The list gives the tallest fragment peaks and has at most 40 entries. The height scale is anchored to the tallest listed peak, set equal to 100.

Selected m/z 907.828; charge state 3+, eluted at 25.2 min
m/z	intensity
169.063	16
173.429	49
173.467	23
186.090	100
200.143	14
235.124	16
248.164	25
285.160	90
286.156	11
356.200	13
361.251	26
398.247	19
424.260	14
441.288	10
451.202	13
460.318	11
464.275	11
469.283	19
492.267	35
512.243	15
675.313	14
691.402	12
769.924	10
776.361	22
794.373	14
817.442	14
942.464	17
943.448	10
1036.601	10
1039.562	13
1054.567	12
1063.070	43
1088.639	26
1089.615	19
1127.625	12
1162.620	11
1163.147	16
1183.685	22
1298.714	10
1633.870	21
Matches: {"GQVLAKPGSIHPHTN[+0.9840]FKGEVYVLTK": "99%"}
PTMs: deamidation on N15 | Formula: C125H197N33O35 | Explained intensity: 63% | Cleavages seen: 12 of 24 | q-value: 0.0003 | Protein's organism: Fusobacterium nucleatum | Measured neutral mass: 2720.462 Da | Order taken from the database: G1-Q2, P7-H11, P12-T14, K17-Y21, T24-K25
Peaks accounted for: 186.090 is b2+; 285.160 is b3+; 1063.070 is y19++; 1088.639 is b11+; 361.251 is y3+; 248.164 is y2+; 1183.685 is y10+; 1633.870 is y14+; 398.247 is b4+; 469.283 is b5+; 235.124 is int(HP); 169.063 is b2-NH3+; 200.143 is int(AK); 817.442 is y14++; 451.202 is int(PHTN[+0.9840]); 1054.567 is y19-NH3++; 460.318 is y4+; 1162.620 is y21++; 1036.601 is y9+; 769.924 is b15++; 441.288 is a5+; 1298.714 is y11+

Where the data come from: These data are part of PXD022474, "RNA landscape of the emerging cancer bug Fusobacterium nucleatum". Taxon: Fusobacterium nucleatum subsp. nucleatum ATCC 23726. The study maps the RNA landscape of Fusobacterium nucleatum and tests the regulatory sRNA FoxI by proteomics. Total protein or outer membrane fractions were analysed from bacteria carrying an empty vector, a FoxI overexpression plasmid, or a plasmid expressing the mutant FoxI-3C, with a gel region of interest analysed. Conditions of this sample: strain: ATCC 23726. The digest was prepared with trypsin. For these measurements the instrument was Orbitrap Fusion and fragmentation was done by HCD.